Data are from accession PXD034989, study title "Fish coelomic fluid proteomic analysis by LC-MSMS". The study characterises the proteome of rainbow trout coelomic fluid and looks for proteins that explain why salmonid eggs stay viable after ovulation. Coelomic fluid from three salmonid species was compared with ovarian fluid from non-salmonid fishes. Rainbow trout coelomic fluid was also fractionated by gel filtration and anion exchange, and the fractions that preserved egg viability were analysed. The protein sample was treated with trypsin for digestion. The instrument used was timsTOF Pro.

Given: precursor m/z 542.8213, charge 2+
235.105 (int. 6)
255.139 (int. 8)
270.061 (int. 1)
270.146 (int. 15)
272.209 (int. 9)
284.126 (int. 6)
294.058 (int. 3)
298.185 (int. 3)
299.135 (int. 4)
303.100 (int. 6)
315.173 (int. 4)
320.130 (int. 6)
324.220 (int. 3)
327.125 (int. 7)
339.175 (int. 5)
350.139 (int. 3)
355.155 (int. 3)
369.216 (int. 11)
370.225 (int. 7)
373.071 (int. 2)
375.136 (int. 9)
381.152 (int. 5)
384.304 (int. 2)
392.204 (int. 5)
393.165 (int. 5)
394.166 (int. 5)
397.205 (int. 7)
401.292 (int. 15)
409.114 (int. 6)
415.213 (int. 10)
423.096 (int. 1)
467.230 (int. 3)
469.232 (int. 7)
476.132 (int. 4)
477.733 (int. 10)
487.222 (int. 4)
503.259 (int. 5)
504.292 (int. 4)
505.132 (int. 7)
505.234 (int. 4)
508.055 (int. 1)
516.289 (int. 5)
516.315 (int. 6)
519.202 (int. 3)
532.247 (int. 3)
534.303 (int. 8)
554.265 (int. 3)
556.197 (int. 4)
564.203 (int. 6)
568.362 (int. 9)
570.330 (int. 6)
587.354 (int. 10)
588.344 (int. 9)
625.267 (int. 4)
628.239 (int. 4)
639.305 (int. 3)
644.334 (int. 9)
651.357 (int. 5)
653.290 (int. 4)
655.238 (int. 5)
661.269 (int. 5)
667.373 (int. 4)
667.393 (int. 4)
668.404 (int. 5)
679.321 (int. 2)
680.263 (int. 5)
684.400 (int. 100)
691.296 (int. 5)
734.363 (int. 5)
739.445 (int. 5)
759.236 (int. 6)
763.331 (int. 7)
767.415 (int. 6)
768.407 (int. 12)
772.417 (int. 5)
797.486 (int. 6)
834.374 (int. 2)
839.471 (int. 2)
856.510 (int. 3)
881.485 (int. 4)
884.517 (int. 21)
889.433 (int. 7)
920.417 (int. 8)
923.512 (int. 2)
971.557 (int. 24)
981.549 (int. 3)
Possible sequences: {"LSSLPADLLR": 0.99}
Mods: none
Chemical formula: C48H85N13O15
Explained intensity: 39%
Fragment matches:
684.400,y6
971.557,y9
884.517,y8
270.146,b3-H2O
401.292,y3
369.216,internal-SLPA
587.354,y5
534.303,precursor-NH3^2
797.486,y7
516.315,y4
284.126,internal-PAD
570.330,y5-NH3
667.373,y6-NH3